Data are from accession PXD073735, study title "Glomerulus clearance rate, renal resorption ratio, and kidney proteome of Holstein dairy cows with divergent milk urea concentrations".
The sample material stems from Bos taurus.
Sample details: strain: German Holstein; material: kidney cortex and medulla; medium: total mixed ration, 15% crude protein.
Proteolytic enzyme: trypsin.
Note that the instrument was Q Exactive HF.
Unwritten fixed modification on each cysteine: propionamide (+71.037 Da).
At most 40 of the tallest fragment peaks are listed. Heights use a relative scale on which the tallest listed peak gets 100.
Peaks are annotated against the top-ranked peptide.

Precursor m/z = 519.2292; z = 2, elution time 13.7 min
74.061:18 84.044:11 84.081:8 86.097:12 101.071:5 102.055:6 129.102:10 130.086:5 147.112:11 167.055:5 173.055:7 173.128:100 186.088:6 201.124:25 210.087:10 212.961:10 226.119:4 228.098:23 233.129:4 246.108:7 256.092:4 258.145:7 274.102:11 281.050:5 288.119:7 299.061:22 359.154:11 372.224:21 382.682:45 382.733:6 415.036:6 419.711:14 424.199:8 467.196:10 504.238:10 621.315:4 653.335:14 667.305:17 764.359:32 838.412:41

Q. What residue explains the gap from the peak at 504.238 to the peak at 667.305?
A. The gap amounts to 163.067; the matching residue is tyrosine (Y) at residue mass 163.063.

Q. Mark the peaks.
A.
m/z 147.112: y1 +K
m/z 504.238: y4 +NNE
m/z 667.305: y5 +Y
m/z 764.359: y6 +P
m/z 382.682: y6++
m/z 173.055: b2 +DG
m/z 274.102: b3 +T
m/z 129.102: y1-H2O
m/z 130.086: y1-NH3
m/z 258.145: y2-H2O
m/z 424.199: y7-H2O++
m/z 256.092: b3-H2O
m/z 246.108: a3
m/z 74.061: imm. T
m/z 84.044: imm. E-H2O
m/z 84.081: imm. K-NH3
m/z 102.055: imm. E

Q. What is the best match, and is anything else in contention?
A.
* DGTPYNNEK 99%

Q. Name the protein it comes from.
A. Cation-independent mannose-6-phosphate receptor (IGF2R, P08169), residues 719 to 727.

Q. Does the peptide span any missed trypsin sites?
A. No, none.